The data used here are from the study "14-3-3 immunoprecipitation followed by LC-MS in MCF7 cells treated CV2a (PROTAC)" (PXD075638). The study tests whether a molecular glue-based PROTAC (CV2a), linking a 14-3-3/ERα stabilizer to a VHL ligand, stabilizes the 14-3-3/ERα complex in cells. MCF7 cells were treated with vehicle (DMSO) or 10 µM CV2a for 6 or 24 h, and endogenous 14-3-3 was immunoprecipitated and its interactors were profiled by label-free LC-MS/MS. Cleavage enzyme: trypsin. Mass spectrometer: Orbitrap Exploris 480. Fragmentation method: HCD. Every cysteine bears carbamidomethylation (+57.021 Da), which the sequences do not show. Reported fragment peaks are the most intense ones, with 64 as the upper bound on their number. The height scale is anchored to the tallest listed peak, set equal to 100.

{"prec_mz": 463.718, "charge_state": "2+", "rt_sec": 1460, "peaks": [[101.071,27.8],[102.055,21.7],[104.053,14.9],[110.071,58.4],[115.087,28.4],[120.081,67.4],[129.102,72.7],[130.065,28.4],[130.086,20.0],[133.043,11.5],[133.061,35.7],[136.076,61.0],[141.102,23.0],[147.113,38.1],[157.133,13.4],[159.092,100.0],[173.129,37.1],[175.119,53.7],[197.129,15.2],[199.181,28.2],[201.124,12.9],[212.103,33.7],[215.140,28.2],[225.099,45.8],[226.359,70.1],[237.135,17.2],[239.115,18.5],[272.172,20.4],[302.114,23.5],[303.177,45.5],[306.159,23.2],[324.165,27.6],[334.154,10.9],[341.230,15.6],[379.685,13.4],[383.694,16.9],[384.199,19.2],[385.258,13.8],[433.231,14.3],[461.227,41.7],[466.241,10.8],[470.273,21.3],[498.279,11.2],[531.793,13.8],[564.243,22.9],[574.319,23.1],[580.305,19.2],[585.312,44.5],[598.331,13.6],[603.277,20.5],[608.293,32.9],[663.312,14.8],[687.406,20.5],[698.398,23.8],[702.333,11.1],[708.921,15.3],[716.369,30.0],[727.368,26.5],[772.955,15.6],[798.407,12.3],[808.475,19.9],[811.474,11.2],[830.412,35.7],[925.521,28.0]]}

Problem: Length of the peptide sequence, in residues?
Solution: Length: 7 residues.

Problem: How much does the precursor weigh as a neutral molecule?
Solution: Applying (m/z − 1.00728) × 2 yields 925.421 Da.

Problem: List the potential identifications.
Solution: {"SHVHFWN": "fairly high, 95%"}

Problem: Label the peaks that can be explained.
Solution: 133.061 y1; 603.277 y4; 702.333 y5; 225.099 b2; 324.165 b3; 461.227 b4; 608.293 b5; 302.114 y2-NH3; 306.159 b3-H2O; 433.231 a4; 110.071 immonium H; 120.081 immonium F; 159.092 immonium W